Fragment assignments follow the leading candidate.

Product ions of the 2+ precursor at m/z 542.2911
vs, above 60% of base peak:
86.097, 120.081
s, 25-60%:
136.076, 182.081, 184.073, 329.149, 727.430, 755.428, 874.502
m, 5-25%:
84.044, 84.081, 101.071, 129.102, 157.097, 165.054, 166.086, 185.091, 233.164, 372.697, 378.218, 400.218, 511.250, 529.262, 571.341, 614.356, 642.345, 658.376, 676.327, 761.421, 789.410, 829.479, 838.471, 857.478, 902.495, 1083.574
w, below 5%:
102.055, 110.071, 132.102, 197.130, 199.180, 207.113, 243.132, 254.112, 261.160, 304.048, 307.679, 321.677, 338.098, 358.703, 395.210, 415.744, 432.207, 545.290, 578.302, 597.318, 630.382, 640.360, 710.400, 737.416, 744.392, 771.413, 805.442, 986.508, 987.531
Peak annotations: 182.08 (y1); 329.15 (y2); 986.51 (y8); 185.09 (b2); 400.22 (b4); 529.26 (b5); 642.35 (b6); 321.68 (b6^2+); 755.43 (b7); 378.22 (b7^2+); 902.50 (b8); 254.11 (b3-18); 511.25 (b5-18); 737.42 (b7-18); 157.10 (a2); 727.43 (a7); 874.50 (a8); 1083.57 (p); 233.16 (LF-28 internal); 243.13 (EL internal); 261.16 (LF internal); 432.21 (SSKE internal); 84.04 (immonium E-18); 84.08 (immonium K-17); 86.10 (immonium L/I); 102.06 (immonium E); 120.08 (immonium F); 136.08 (immonium Y)
Ranking:
- PSSKELLFY (confidence 0.99)
PTMs: none | Elemental formula: C52H78N10O15 | Monoisotopic mass: 1082.5648 Da | Error: +2.6 ppm | Explained intensity: 72% | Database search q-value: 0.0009

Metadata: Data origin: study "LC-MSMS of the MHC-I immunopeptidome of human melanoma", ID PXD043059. The sample derives from Homo sapiens. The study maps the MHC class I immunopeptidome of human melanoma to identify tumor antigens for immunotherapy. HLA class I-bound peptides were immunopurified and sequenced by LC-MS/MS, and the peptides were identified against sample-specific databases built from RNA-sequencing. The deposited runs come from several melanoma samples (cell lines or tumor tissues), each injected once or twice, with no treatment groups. Experimental condition: extract: MHC class I immunoprecipitated peptides. No protease was added before measurement. The data come from orbitrap.